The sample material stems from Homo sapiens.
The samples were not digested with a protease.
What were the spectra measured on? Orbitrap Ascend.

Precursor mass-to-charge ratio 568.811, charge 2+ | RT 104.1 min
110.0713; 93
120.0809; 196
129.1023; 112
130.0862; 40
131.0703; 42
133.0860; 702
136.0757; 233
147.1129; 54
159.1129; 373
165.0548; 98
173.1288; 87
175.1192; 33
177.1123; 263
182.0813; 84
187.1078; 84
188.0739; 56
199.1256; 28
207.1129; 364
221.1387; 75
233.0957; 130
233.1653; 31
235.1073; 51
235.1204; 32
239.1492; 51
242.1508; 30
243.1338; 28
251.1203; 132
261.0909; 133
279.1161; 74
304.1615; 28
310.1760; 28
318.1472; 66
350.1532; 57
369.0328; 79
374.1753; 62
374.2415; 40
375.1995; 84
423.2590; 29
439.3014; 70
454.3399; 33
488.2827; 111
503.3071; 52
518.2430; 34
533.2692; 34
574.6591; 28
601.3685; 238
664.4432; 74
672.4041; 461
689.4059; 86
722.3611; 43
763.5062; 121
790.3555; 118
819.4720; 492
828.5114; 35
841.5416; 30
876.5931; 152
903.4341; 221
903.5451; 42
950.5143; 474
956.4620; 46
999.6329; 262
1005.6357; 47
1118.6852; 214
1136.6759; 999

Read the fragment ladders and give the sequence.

The precursor, m/z 568.811 with charge state 2+, has neutral mass 1135.607 Da.

y ions in order from the C-terminus, measured from water plus a proton (19.018):
y1 175.1192: +156.1014 = R
y2 304.1615: +129.0423 = E
y3 375.1995: +71.0380 = A
y4 488.2827: +113.0832 = L/I
y5 601.3685: +113.0858 = L/I
y6 672.4041: +71.0356 = A
y7 819.4720: +147.0679 = F
y8 950.5143: +131.0423 = M
Subtracting the last y ion from MH+: 186.10 = a gap that fits S + V (order open)

Beginning at a proton (1.007), read the b ions from the N-terminus:
b2 187.1078: +186.1005 = a gap that fits S + V (order open)
b3 318.1472: +131.0394 = M

These steps get as far as [gap 186.1005]MFALLAER, leaving the gaps open. Leu and Ile weigh the same, so both are written L.

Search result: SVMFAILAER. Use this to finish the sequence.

The gap of 186.1005 is SV, calculated 186.100.
Total: 1135.606 Da calculated, 1135.607 Da from the precursor.

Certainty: 99%
Peak identities:
175.1192 y(1) +R
304.1615 y(2) +E
375.1995 y(3) +A
488.2827 y(4) +L
601.3685 y(5) +I
672.4041 y(6) +A
819.4720 y(7) +F
950.5143 y(8) +M
187.1078 b(2) +SV
318.1472 b(3) +M
518.2430 b(5)-H2O
159.1129 a(2)
350.1532 internal-MFA
120.0809 imm. F
Likely interfering peptide: MELVKIIYK [z=2] - y(1) 147.1129, b(2) 261.0909, y(2) 310.1760, b(3) 374.1753, y(3) 423.2590, y(5) 664.4432, y(6) 763.5062, y(7) 876.5931, y(8) 1005.6357